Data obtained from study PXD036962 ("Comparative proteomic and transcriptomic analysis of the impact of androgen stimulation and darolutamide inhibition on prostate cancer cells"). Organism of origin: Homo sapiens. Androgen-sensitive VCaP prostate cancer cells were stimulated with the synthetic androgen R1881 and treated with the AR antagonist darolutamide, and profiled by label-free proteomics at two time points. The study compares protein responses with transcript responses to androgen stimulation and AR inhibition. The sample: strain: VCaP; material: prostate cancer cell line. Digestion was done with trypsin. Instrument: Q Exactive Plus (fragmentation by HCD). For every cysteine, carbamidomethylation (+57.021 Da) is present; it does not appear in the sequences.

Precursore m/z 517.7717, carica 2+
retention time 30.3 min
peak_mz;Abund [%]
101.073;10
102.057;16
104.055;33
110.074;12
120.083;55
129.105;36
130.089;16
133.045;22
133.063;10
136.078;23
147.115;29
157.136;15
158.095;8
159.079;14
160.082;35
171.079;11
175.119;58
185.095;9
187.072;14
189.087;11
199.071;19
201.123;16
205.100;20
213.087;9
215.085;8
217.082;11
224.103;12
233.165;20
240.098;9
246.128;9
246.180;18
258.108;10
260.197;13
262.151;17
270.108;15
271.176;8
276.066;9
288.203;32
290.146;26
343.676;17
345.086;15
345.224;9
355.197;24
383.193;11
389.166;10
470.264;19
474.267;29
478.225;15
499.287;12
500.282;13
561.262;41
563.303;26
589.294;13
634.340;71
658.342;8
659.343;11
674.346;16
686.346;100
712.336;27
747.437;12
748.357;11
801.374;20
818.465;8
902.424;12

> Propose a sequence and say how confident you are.
* ESAIASTEVK: 0.99

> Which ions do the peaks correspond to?
y1 at 147.115, y2 at 246.180, y5 at 563.303, y6 at 634.340, y7 at 747.437, y8 at 818.465, b2 at 217.082, y1-NH3 at 130.089, b2-H2O at 199.071, b3-H2O at 270.108, b4-H2O at 383.193, a2 at 189.087
Probably co-isolated: MTDPDEVAR, charge 2, m/z 517.23; its peaks: y1 at 175.119, y3 at 345.224, y4 at 474.267, y5 at 589.294, y6 at 686.346, y7 at 801.374, y8 at 902.424